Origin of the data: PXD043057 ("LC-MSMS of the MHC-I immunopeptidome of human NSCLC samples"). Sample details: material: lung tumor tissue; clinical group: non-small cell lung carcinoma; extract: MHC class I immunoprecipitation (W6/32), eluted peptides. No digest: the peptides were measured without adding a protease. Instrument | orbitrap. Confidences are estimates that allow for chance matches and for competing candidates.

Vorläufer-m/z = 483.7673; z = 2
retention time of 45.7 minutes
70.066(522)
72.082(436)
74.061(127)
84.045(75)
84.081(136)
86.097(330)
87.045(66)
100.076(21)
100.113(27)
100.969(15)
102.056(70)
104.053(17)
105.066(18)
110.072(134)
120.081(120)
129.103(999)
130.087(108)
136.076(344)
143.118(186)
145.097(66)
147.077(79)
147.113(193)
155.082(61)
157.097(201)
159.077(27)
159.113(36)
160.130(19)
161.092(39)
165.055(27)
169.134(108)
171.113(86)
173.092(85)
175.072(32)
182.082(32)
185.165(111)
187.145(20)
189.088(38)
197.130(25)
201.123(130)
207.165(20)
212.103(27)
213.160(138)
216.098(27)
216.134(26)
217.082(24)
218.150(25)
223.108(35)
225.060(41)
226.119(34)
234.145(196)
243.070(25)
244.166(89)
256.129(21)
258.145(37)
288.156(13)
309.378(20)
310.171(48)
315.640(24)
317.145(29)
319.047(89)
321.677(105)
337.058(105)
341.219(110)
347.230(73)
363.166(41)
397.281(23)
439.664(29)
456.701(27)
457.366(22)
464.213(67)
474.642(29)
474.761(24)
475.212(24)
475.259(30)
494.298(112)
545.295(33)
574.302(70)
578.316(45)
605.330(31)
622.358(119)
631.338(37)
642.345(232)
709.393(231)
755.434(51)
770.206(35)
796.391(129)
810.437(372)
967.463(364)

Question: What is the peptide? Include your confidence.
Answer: {"GVTSQFISK": "secure, 99%"}

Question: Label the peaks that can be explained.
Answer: y1 at 147.113, y2 at 234.145, y3 at 347.230, y4 at 494.298, y5 at 622.358, y6 at 709.393, y7 at 810.437, b2 at 157.097, b3 at 258.145, y1-NH3 at 130.087, y2-H2O at 216.134, y5-NH3 at 605.330, a2 at 129.103, precursor-H2O^2+ at 474.761, precursor-NH3^2+ at 475.259, int(TS-CO) at 161.092, int(TS) at 189.088, int(VT) at 201.123, int(SQ) at 216.098, int(VTS) at 288.156, int(TSQ) at 317.145, int(SQF) at 363.166, int(TSQF) at 464.213, immonium V at 72.082, immonium T at 74.061, immonium Q-NH3 at 84.045, immonium K-NH3 at 84.081, immonium L/I at 86.097, immonium F at 120.081

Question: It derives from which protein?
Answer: Phosphatidylinositol 3,4,5-trisphosphate 5-phosphatase 2 (INPPL1, O15357), residues 728 to 736.

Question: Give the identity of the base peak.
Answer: Assignment for m/z 129.103: a2, i.e. the first 2 residues (GV), charge 1+, minus CO.